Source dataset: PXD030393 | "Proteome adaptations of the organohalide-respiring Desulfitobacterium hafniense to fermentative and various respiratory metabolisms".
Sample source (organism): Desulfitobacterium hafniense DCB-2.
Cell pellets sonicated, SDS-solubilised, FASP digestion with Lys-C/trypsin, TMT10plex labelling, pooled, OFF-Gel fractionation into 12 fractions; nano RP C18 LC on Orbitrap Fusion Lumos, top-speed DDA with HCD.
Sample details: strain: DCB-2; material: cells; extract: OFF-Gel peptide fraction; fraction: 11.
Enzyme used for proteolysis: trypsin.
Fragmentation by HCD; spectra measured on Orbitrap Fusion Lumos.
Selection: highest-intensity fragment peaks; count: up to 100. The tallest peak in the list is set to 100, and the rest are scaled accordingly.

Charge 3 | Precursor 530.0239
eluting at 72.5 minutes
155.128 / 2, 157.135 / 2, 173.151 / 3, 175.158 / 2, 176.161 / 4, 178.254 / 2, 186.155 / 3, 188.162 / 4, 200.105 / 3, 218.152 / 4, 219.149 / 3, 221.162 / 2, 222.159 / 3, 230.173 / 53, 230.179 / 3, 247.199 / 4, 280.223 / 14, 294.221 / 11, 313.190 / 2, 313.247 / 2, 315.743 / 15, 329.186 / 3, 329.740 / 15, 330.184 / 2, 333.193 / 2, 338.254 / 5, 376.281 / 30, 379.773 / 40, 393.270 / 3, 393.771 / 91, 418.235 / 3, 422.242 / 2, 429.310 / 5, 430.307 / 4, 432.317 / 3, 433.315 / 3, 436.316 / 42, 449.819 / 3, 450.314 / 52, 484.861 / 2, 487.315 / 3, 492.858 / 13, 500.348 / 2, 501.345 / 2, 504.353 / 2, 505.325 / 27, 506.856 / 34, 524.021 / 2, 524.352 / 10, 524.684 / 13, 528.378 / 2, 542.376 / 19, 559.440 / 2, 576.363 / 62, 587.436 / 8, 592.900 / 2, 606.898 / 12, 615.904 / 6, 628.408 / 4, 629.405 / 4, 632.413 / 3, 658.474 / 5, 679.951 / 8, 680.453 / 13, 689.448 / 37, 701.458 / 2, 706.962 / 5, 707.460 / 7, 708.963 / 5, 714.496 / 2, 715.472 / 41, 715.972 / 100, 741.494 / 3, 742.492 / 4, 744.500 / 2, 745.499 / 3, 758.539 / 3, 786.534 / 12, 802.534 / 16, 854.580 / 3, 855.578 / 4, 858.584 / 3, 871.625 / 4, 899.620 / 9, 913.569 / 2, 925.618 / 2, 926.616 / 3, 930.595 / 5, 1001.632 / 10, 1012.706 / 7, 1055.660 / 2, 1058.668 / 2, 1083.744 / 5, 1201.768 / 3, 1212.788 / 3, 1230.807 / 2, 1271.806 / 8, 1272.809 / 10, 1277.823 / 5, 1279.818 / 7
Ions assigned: 376.281: y1, 505.325: y2, 576.363: y3, 689.448: y4, 802.534: y5, 930.595: y6, 1001.632: y7, 587.436: b1, 294.221: b1(2+), 658.474: b2, 329.740: b2(2+), 786.534: b3, 393.771: b3(2+), 899.620: b4, 450.314: b4(2+), 1012.706: b5, 506.856: b5(2+), 1083.744: b6, 542.376: b6(2+), 1212.788: b7, 606.898: b7(2+), 487.315: y2-H2O, 913.569: y6-NH3, 559.440: a1, 758.539: a3, 871.625: a4, 524.021: prec-H2O(3+), 524.352: prec-NH3(3+), 200.105: int. AQ, 313.190: int. AQL, 230.173: whole tag, 524.684: prec-NH3(3+) isotope
Proposed peptide: [+229.1629]-K[+229.1629]AQLLAEK[+229.1629]
Reliability: 99%
Mods: a TMT 6/10/11-plex tag on the N-terminus, a TMT 6/10/11-plex tag on K1 and a TMT 6/10/11-plex tag on K8; Molecular formula: C64[13C]12H133N14[15N]3O18; Monoisotopic mass: 1587.0328 Da; Precursor error: +10.7 ppm; Share of listed intensity explained: 54%; Bond coverage: 7 of 7; Residues whose order the peaks leave open: none